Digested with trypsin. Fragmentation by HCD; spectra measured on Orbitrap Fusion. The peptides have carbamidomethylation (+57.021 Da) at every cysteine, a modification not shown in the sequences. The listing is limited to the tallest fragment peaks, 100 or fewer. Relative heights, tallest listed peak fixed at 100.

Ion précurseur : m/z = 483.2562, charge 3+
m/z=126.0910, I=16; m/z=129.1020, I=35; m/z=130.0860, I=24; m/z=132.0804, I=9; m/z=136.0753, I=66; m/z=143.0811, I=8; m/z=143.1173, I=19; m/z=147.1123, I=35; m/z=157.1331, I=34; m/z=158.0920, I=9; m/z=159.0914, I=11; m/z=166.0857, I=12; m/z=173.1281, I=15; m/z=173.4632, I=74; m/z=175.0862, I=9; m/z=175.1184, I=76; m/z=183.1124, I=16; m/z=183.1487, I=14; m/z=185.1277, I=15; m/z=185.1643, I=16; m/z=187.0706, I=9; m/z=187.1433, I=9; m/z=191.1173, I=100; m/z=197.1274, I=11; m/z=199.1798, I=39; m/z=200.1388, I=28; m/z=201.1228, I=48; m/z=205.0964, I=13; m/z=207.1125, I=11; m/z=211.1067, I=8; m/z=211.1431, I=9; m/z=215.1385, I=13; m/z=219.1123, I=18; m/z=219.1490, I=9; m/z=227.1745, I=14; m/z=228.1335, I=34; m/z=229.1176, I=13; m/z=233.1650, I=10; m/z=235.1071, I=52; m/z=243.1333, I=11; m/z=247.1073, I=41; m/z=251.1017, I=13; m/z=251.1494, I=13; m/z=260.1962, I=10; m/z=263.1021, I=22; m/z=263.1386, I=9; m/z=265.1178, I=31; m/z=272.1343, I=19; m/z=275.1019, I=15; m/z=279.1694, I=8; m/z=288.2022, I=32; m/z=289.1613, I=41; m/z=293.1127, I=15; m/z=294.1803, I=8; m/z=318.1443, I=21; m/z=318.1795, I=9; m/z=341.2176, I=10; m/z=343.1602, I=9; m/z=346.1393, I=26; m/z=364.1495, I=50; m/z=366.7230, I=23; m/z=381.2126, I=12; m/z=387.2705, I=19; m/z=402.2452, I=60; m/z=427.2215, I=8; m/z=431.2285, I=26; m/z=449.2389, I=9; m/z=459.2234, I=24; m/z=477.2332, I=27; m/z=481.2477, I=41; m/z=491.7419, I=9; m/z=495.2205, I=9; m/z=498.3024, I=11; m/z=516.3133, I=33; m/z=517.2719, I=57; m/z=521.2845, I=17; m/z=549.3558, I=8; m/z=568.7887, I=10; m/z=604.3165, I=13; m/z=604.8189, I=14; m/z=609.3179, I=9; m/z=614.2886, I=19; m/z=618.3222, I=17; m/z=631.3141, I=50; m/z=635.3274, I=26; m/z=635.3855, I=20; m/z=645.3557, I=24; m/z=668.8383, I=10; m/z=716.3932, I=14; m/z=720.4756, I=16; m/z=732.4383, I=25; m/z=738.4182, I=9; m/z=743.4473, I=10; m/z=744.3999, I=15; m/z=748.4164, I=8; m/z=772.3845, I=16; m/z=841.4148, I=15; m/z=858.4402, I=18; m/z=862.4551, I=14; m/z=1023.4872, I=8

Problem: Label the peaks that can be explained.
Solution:
| m/z | ion |
|---|---|
| 175.1184 | y1 +R |
| 289.1613 | y2 +N |
| 402.2452 | y3 +L |
| 517.2719 | y4 +D |
| 631.3141 | y5 +N |
| 744.3999 | y6 +L |
| 858.4402 | y7 +N |
| 293.1127 | b2 +EY |
| 364.1495 | b3 +A |
| 477.2332 | b4 +I |
| 158.0920 | y1-17 |
| 272.1343 | y2-17 |
| 614.2886 | y5-17 |
| 841.4148 | y7-17 |
| 275.1019 | b2-18 |
| 346.1393 | b3-18 |
| 459.2234 | b4-18 |
| 265.1178 | a2 |
| 449.2389 | a4 |
| 341.2176 | internal IIN |
| 343.1602 | internal LND |
| 136.0753 | immonium Y |

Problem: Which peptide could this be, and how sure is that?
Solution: EYAIINLNDLNR (99%)